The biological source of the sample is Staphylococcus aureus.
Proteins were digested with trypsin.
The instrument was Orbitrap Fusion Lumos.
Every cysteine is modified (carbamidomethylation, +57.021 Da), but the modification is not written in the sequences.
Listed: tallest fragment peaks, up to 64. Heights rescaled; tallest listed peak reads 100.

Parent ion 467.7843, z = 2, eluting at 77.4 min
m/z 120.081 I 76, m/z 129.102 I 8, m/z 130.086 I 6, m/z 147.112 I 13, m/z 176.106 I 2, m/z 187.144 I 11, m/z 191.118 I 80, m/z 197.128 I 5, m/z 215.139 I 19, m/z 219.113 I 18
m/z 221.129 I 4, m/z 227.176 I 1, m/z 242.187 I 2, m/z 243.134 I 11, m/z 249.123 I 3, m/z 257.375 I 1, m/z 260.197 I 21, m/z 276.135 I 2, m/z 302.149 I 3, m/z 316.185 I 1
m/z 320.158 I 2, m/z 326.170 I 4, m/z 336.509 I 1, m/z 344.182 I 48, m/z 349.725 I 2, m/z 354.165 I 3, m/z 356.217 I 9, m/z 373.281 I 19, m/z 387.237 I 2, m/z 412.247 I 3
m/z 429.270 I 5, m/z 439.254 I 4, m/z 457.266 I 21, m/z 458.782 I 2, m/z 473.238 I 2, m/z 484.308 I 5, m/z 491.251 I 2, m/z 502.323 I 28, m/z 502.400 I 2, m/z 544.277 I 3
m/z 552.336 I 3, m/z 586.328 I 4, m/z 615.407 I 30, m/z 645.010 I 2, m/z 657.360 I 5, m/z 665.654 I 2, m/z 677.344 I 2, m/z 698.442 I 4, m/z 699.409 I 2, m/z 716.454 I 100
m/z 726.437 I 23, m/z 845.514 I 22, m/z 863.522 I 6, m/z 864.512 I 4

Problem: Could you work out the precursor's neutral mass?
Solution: 933.554 Da, found by subtracting 1.00728 from the m/z and multiplying the difference by 2.

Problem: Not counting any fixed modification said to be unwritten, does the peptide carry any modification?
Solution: Negative.

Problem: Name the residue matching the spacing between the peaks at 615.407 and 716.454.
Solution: The residue matching the gap of 101.047 is threonine (T), residue mass 101.048.

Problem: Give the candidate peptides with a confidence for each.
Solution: AFTLEILK
Assignment confidence: confident

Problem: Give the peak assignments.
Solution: 120.081 = F immonium | 129.102 = y1-H2O | 130.086 = y1-NH3 | 147.112 = y1 | 187.144 = internal TL-CO | 191.118 = a2 | 197.128 = internal TL-H2O | 215.139 = internal TL | 219.113 = b2 | 221.129 = internal FT-CO | 227.176 = internal IL | 242.187 = y2-H2O | 243.134 = internal LE | 249.123 = internal FT | 260.197 = y2 | 302.149 = b3-H2O | 320.158 = b3 | 326.170 = internal TLE-H2O | 344.182 = internal TLE | 349.725 = y6-H2O^2+ | 356.217 = internal LEI | 373.281 = y3 | 457.266 = internal TLEI | 458.782 = p-H2O^2+ | 484.308 = y4-H2O | 491.251 = internal FTLE | 502.323 = y4 | 544.277 = b5-H2O | 615.407 = y5 | 657.360 = b6-H2O | 698.442 = y6-H2O | 716.454 = y6 | 845.514 = y7-H2O | 863.522 = y7

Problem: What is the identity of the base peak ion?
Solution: The signal at m/z 716.454 is annotated y6: the last 6 residues (TLEILK), charge 1+.

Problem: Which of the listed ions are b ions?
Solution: b2 and b3.

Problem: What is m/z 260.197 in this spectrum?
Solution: m/z 260.197 = y2; the last 2 residues (LK), charge 1+.

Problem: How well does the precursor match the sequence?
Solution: The mass error is +0.6 ppm, as the calculated m/z is 467.7840.